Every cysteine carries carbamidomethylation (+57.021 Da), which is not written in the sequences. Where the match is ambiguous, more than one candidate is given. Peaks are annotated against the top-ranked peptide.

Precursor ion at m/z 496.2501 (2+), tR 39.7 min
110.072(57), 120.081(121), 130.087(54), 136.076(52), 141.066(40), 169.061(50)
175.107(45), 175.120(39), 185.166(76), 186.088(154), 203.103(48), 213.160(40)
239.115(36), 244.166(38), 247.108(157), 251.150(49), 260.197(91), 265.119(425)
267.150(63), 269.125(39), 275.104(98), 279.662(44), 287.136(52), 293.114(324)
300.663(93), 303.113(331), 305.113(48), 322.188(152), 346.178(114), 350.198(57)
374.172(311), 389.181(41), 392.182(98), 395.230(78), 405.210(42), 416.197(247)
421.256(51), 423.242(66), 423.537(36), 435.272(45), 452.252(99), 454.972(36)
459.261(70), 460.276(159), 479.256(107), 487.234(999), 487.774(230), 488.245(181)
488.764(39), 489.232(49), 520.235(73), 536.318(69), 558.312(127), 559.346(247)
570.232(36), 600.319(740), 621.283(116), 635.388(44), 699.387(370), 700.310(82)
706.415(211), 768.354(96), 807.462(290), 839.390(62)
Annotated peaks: 110.072 imm(H), 136.076 imm(Y), 185.166 internal VI-CO, 213.160 internal VI, 239.115 y2-CH4SO+, 251.150 internal LH, 265.119 a2+, 275.104 b2-H2O+, 293.114 b2+, 300.663 y5++, 303.113 y2+, 322.188 internal ALH, 350.198 y6++, 374.172 b3-H2O+, 392.182 b3+, 416.197 y3+, 435.272 internal IALH, 487.234 y4+, 536.318 y5-CH4SO+, 600.319 y5+, 635.388 y6-CH4SO+, 699.387 y6+
Best match: EYVIALHM[+15.9949] [firm, 99%]
Modifications: oxidation on M8
Theoretical neutral mass: 990.4845 Da
Error: +1.2 ppm
Precursor neutral mass: 990.486 Da

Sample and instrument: Species sampled: Homo sapiens. Tandem mass spectra were obtained by HCD.